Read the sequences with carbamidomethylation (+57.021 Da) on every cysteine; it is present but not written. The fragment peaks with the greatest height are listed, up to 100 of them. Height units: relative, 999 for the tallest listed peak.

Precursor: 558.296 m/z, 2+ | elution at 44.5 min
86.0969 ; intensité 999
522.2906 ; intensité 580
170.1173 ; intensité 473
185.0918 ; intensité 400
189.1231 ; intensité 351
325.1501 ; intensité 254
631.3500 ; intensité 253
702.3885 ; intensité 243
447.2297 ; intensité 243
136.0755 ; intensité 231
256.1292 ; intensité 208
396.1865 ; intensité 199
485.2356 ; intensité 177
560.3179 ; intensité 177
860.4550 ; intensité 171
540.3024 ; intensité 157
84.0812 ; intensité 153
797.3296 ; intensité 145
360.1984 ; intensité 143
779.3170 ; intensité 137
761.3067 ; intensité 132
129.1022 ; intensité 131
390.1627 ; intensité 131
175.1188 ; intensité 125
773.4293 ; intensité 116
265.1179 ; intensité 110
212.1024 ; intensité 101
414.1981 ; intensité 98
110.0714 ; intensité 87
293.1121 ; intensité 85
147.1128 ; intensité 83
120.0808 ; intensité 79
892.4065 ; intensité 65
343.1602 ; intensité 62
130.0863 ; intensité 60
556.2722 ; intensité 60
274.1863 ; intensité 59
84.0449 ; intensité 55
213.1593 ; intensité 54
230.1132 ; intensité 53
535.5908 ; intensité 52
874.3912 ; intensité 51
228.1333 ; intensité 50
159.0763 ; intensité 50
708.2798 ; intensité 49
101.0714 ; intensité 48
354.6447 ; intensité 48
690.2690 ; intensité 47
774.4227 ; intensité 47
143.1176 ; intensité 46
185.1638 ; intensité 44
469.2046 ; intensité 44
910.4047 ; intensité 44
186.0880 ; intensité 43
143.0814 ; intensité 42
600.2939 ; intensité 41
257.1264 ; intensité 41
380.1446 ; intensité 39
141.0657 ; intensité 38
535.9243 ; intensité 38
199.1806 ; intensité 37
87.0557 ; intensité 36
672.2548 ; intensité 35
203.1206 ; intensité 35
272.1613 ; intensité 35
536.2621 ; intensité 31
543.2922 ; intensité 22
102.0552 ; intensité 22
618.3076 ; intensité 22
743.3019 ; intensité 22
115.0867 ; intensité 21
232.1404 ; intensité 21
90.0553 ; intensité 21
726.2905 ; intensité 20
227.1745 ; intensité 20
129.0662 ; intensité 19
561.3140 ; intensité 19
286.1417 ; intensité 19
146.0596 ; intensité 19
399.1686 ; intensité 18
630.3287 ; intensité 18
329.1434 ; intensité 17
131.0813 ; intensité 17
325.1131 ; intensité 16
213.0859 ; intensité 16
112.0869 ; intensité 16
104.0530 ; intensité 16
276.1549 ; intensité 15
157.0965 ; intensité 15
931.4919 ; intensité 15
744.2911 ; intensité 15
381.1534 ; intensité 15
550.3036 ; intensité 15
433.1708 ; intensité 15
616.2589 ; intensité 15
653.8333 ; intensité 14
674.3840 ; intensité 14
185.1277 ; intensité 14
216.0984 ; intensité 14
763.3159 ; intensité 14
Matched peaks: y1 = 175.1188, y2 = 232.1404, y4 = 360.1984, y5 = 447.2297, y6 = 560.3179, y7 = 631.3500, y8 = 702.3885, y9 = 773.4293, y10 = 860.4550, y11 = 931.4919, b2 = 185.0918, b3 = 256.1292, b4 = 343.1602, b5 = 414.1981, b6 = 485.2356, b7 = 556.2722, y6-NH3 = 543.2922, b4-H2O = 325.1501, b5-H2O = 396.1865, a2 = 157.0965, a3 = 228.1333, internal-GA-CO = 101.0714, internal-AA-CO = 115.0867, internal-GA = 129.0662, internal-AS-CO = 131.0813, internal-AS-H2O = 141.0657, internal-AA = 143.0814, internal-AS = 159.0763, internal-AI = 185.1277, internal-GAG = 186.0880, internal-AAS-H2O = 212.1024, internal-SGA = 216.0984, internal-AAS = 230.1132, internal-AIS = 272.1613, immonium L/I = 86.0969, immonium R-NH3 = 112.0869
Sequences that fit:
#1 (ac)-AAASAAAISGAGR, 99%
Modified residues: acetylation on the N-terminus; Bonds covered: 10 of 12; Neutral mass: 1114.577 Da; Order not shown by the fragments: A1-A2, G10-A11

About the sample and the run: Species: Homo sapiens. Sample conditions: method: label-free. Fragmentation type: HCD.